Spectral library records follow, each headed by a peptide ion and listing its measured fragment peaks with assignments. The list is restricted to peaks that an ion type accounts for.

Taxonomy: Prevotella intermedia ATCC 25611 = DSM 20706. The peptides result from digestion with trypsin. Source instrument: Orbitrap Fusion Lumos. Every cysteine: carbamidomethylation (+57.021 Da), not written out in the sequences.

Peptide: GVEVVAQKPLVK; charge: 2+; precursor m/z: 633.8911
101.071; 100% "immonium Q"
102.055; 5% "immonium E"
129.102; 59% "a(2)"
130.086; 12% "y(1)-NH3"
147.112; 25% "y(1)"
157.097; 51% "b(2)"
246.181; 9% "y(2)"
286.139; 73% "b(3)"
357.212; 15% "a(4)"
385.208; 46% "b(4)"
441.793; 11% "y(8)²⁺"
456.318; 54% "y(4)"
491.326; 18% "y(9)²⁺"
546.841; 11% "y(10)-H2O²⁺"
555.848; 22% "y(10)²⁺"
584.412; 21% "y(5)"
712.468; 26% "y(6)"
783.507; 94% "y(7)"
882.573; 92% "y(8)"
981.640; 22% "y(9)"
1110.679; 10% "y(10)"
Assignment confidence: confident, 99%

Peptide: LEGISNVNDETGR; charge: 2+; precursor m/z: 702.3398
102.055; 3% "immonium E"
143.117; 10% "internal GI-CO"
171.113; 3% "internal GI"
175.119; 5% "y(1)"
183.112; 1% "internal IS-H2O"
187.070; 3% "internal EG"
201.123; 1% "internal IS"
202.082; 2% "internal SN"
215.139; 26% "a(2)"
232.140; 3% "y(2)"
240.134; 2% "internal GIS-H2O"
243.134; 25% "b(2)"
258.144; 2% "internal GIS"
282.144; 4% "b(3)-H2O"
300.155; 43% "b(3)"
333.188; 7% "y(3)"
385.244; 15% "a(4)"
387.188; 2% "internal EGIS"
413.239; 3% "b(4)"
462.230; 12% "y(4)"
560.230; 2% "y(5)-NH3"
572.767; 1% "y(11)-NH3²⁺"
577.257; 8% "y(5)"
597.293; 3% "b(6)-NH3"
674.273; 5% "y(6)-NH3"
691.300; 38% "y(6)"
693.336; 2% "p-H2O²⁺"
713.379; 2% "b(7)"
790.368; 18% "y(7)"
887.385; 4% "y(8)-NH3"
904.411; 21% "y(8)"
973.433; 3% "y(9)-H2O"
974.417; 4% "y(9)-NH3"
991.442; 100% "y(9)"
1104.523; 6% "y(10)"
1143.540; 2% "y(11)-H2O"
1144.520; 4% "y(11)-NH3"
1155.517; 2% "b(11)-NH3"
1161.546; 44% "y(11)"
1272.580; 2% "y(12)-H2O"
1273.562; 2% "y(12)-NH3"
1290.590; 6% "y(12)"
Assignment confidence: confident, 99%

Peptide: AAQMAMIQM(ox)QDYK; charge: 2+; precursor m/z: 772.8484
101.070; 60% "immonium Q"
115.086; 12% "a(2)"
129.102; 18% "y(1)-H2O"
143.081; 52% "b(2)"
147.112; 24% "y(1)"
271.139; 100% "b(3)"
310.176; 30% "y(2)"
331.143; 18% "internal AQM"
402.179; 27% "b(4)"
473.216; 39% "b(5)"
519.185; 13% "internal QM(ox)QD"
536.234; 16% "y(4)-NH3"
553.261; 20% "y(4)"
604.255; 22% "b(6)"
636.299; 25% "y(5)-CH4SO"
692.809; 21% "y(11)-H2O²⁺"
700.296; 36% "y(5)"
764.355; 32% "y(6)-CH4SO"
811.327; 20% "y(6)-NH3"
828.356; 50% "y(6)"
877.440; 33% "y(7)-CH4SO"
941.437; 72% "y(7)"
1008.481; 50% "y(8)-CH4SO"
1072.475; 67% "y(8)"
1079.517; 68% "y(9)-CH4SO"
1143.514; 72% "y(9)"
1210.553; 43% "y(10)-CH4SO"
1274.553; 37% "y(10)"
Assignment confidence: confident, 99%

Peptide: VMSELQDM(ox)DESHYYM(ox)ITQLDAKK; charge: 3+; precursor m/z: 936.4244
110.071; 4% "immonium H"
129.102; 35% "y(1)-H2O"
136.075; 5% "immonium Y"
147.113; 8% "y(1)"
199.072; 5% "internal SE-H2O"
200.139; 7% "internal AK"
203.121; 100% "a(2)"
217.081; 29% "internal SE"
231.116; 43% "b(2)"
242.150; 9% "internal LQ"
275.208; 18% "y(2)"
300.137; 8% "b(3)-H2O"
318.148; 18% "b(3)"
330.111; 9% "internal MSE-H2O"
330.166; 17% "internal SEL"
346.245; 28% "y(3)"
348.123; 12% "internal MSE"
357.177; 6% "internal LQD"
419.197; 6% "a(4)"
429.181; 6% "b(4)-H2O"
447.190; 6% "b(4)"
461.206; 9% "internal MSEL"
461.272; 18% "y(4)"
574.357; 12% "y(5)"
702.412; 9% "y(6)"
803.461; 25% "y(7)"
916.547; 9% "y(8)"
970.956; 11% "y(16)-CH4SO²⁺"
999.583; 17% "y(9)-CH4SO"
1002.958; 7% "y(16)²⁺"
1003.455; 11% "y(16)²⁺ iso1"
1028.467; 23% "y(17)-CH4SO²⁺"
1060.469; 16% "y(17)²⁺"
1063.586; 11% "y(9)"
1115.985; 15% "y(18)-NH3²⁺"
1124.497; 9% "y(18)²⁺"
1149.040; 17% "y(19)-CH4SO²⁺"
1162.645; 16% "y(10)-CH4SO"
1181.034; 12% "y(19)²⁺"
1226.640; 7% "y(10)"
1257.078; 27% "y(21)-CH4SO²⁺"
1289.072; 11% "y(21)²⁺"
1325.706; 10% "y(11)-CH4SO"
1389.704; 13% "y(11)"
Assignment confidence: confident, 99%

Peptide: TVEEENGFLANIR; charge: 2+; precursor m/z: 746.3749
102.055; 6% "immonium E"
120.081; 6% "immonium F"
173.128; 100% "a(2)"
175.119; 13% "y(1)"
201.123; 50% "b(2)"
229.118; 5% "internal VE"
231.097; 9% "internal EE-CO"
241.082; 14% "internal EE-H2O"
259.093; 15% "internal EE"
288.204; 9% "y(2)"
312.156; 4% "b(3)-H2O"
330.167; 14% "b(3)"
402.247; 16% "y(3)"
459.209; 9% "b(4)"
473.284; 40% "y(4)"
586.369; 41% "y(5)"
733.439; 27% "y(6)"
737.379; 5% "p-H2O²⁺"
790.460; 49% "y(7)"
904.502; 67% "y(8)"
1015.534; 5% "y(9)-H2O"
1016.518; 6% "y(9)-NH3"
1033.546; 54% "y(9)"
1145.565; 7% "y(10)-NH3"
1162.589; 50% "y(10)"
1273.619; 13% "y(11)-H2O"
1274.610; 13% "y(11)-NH3"
1291.633; 77% "y(11)"
Assignment confidence: confident, 99%

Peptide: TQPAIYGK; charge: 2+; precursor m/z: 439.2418
74.060; 34% "a(1)"
84.044; 10% "immonium Q-NH3"
84.080; 9% "immonium K-NH3"
86.096; 36% "immonium L/I"
101.071; 9% "immonium Q"
129.102; 28% "y(1)-H2O"
130.086; 6% "y(1)-NH3"
136.075; 12% "immonium Y"
147.113; 12% "y(1)"
186.124; 4% "y(2)-H2O"
202.118; 8% "a(2)"
204.134; 31% "y(2)"
212.102; 11% "b(2)-H2O"
230.113; 55% "b(2)"
282.181; 51% "internal PAI"
324.689; 17% "y(6)²⁺"
367.197; 77% "y(3)"
445.244; 18% "internal PAIY"
480.281; 29% "y(4)"
502.264; 6% "internal PAIYG"
551.318; 15% "y(5)"
648.370; 100% "y(6)"
Assignment confidence: confident, 99%